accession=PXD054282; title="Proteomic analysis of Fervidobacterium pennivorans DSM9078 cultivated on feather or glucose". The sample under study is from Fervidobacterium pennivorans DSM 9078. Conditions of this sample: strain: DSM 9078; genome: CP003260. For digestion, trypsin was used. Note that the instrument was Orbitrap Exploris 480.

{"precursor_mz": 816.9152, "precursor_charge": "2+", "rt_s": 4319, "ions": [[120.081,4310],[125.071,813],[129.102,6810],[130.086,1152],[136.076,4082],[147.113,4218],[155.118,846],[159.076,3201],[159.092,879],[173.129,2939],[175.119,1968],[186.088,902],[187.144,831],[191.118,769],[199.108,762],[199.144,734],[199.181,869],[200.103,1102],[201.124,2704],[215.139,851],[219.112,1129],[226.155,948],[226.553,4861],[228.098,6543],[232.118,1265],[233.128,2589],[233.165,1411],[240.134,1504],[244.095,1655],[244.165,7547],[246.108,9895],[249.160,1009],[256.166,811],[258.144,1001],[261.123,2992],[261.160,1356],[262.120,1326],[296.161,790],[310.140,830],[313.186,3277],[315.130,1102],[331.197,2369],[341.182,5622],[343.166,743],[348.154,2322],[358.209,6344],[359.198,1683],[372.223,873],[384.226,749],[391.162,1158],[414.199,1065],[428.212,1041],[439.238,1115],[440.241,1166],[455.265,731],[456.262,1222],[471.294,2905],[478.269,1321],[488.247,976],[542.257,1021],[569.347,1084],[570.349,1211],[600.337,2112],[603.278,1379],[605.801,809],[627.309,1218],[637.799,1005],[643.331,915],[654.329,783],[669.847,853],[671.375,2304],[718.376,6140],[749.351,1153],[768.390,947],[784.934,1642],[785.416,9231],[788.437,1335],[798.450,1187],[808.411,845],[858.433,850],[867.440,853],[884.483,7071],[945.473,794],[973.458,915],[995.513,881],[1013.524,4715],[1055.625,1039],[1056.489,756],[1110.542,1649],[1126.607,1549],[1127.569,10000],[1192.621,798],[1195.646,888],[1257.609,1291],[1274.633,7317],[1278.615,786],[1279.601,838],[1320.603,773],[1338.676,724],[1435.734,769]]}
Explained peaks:
mz,ion
147.11,y1 +K
244.17,y2 +P
358.21,y3 +N
471.29,y4 +I
600.34,y5 +E
671.38,y6 +A
785.42,y7 +N
884.48,y8 +V
1013.52,y9 +E
1127.57,y10 +N
1274.63,y11 +F
159.08,b2 +TG
246.11,b3 +S
359.20,b4 +L
749.35,b7 +FNE
129.10,y1-H2O
130.09,y1-NH3
226.16,y2-H2O
768.39,y7-NH3
995.51,y9-H2O
1110.54,y10-NH3
228.10,b3-H2O
341.18,b4-H2O
488.25,b5-H2O
603.28,b6-NH3
1257.61,b12-H2O
331.20,a4
808.41,precursor-NH3++
173.13,int SL-CO
186.09,int NA
201.12,int SL
233.17,int LF-CO
240.13,int GSL-H2O
244.10,int NE
258.14,int GSL
261.16,int LF
262.12,int FN
315.13,int NAE
391.16,int FNE
414.20,int EVNA
428.21,int NAEI
120.08,immonium F
Call: TGSLFNEVNAEINPK
Match confidence: 0.99
Runners-up: -
Modifications: none
Theoretical neutral mass: 1631.8155 Da
Error: +0.2 ppm